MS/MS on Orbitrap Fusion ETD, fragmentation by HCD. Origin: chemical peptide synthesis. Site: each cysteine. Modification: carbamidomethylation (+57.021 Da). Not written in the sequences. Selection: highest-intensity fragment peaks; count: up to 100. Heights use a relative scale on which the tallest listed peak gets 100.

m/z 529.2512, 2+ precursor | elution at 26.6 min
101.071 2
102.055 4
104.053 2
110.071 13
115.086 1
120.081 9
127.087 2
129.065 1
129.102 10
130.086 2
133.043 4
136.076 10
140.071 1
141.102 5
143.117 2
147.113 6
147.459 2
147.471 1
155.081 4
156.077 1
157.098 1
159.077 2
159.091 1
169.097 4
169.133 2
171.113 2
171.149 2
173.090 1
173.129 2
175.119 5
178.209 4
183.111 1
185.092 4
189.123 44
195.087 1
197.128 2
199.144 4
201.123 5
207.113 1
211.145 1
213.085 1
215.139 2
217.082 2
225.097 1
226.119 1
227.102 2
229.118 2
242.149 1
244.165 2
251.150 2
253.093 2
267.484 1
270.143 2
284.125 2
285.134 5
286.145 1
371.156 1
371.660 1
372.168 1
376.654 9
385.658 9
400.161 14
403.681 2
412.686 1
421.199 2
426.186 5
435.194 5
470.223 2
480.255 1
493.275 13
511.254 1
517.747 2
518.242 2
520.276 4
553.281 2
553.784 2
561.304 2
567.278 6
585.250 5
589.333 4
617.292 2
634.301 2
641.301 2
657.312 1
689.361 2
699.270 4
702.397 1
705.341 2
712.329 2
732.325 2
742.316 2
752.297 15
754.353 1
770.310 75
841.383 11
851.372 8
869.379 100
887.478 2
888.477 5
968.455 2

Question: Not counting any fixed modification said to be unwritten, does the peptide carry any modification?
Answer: Modifications to report: none.

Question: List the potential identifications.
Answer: {"FHDPDSAVVA": "near certain"}

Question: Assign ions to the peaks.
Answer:
ion	m/z
immonium H	110.07
immonium F	120.08
internal-SA	159.08
y2-H2O+	171.11
internal-VV-CO	171.15
internal-DP-CO	185.09
y2+	189.12
internal-VV	199.14
internal-DP	213.09
internal-HD-CO	225.10
internal-HD	253.09
b2+	285.13
internal-PDSA	371.16
a3+	372.17
b7-H2O++	376.65
b7++	385.66
b3+	400.16
b8-H2O++	426.19
b8++	435.19
internal-PDSAV	470.22
b6+	699.27
a7+	742.32
b7-H2O+	752.30
b7+	770.31
a8+	841.38
b8-H2O+	851.37
b8+	869.38
b9+	968.46

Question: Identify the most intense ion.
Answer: That's b8+ at m/z 869.379, in other words the first 8 residues (FHDPDSAV), charge 1+.